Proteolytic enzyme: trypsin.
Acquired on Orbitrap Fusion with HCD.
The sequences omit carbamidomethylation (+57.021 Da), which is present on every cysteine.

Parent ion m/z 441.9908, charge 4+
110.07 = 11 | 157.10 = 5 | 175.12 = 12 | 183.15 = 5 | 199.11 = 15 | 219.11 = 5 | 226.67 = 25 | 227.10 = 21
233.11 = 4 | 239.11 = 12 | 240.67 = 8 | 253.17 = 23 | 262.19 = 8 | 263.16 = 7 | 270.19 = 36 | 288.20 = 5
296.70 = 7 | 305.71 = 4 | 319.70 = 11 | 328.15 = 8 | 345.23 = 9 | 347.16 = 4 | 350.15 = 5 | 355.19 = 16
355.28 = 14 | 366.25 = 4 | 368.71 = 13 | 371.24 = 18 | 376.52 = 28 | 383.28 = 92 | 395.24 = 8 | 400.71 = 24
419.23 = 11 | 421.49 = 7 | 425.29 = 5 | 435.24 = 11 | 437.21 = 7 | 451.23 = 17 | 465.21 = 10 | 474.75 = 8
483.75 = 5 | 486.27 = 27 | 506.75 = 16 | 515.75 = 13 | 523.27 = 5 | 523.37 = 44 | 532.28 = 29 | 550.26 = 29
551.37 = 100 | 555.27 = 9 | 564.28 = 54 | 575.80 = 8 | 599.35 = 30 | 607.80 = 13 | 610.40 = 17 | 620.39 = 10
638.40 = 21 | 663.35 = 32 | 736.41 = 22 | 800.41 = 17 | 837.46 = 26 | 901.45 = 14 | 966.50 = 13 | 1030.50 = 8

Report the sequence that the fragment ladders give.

The precursor m/z of 441.9908 at charge 4+ translates to a neutral mass of 1763.934 Da.

Series: y; read from: C-terminus; start: water plus a proton (19.018):
y1 175.12: +156.10 = R
y2 288.20: +113.08 = L/I
y3 435.24: +147.04 = M(+15.99)
y4 550.26: +115.02 = D
y5 663.35: +113.09 = L/I
y6 800.41: +137.06 = H
y7 901.45: +101.04 = T
y8 1030.50: +129.05 = E
Delta (MH+ - last y): 734.44 = a stretch that the mass alone does not identify

b series, read from the N-terminus, starting from a proton (1.007):
b2 270.19: +269.18 = a gap, perhaps L/I + R
b3 383.28: +113.09 = L/I
b5 551.37: +168.09 = a gap, perhaps A + P
b6 638.40: +87.03 = S

Joining the ladders at b 638.40 and y 1030.50: 97.05 = P

From these steps alone: {269.18}L{168.09}SPETHLDM(+15.99)LR. Read L as L or I.

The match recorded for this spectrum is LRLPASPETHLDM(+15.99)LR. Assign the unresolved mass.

- LR: calculated 269.185, observed 269.18
- PA: calculated 168.090, observed 168.09
Peptide mass: 1763.935 Da (calculated).

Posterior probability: 99%
Assignments: 110.07 is imm(H) | 175.12 is y1 | 199.11 is internal PE-CO | 227.10 is internal PE | 239.11 is internal TH | 240.67 is b4²⁺ | 253.17 is b2-NH3 | 270.19 is b2 | 288.20 is y2 | 319.70 is b6²⁺ | 328.15 is internal PET | 355.28 is a3 | 366.25 is b3-NH3 | 368.71 is y6-CH4SO²⁺ | 371.24 is y3-CH4SO | 376.52 is y9³⁺ | 383.28 is b3 | 400.71 is y6²⁺ | 419.23 is y7-CH4SO²⁺ | 435.24 is y3 | 451.23 is y7²⁺ | 465.21 is internal PETH | 483.75 is y8-CH4SO²⁺ | 486.27 is y4-CH4SO | 506.75 is y8-H2O²⁺ | 515.75 is y8²⁺ | 523.37 is a5 | 532.28 is y9-CH4SO²⁺ | 550.26 is y4 | 551.37 is b5 | 555.27 is y9-H2O²⁺ | 564.28 is y9²⁺ | 575.80 is y10-CH4SO²⁺ | 599.35 is y5-CH4SO | 607.80 is y10²⁺ | 610.40 is a6 | 620.39 is b6-H2O | 638.40 is b6 | 663.35 is y5 | 736.41 is y6-CH4SO | 800.41 is y6 | 837.46 is y7-CH4SO | 901.45 is y7 | 966.50 is y8-CH4SO | 1030.50 is y8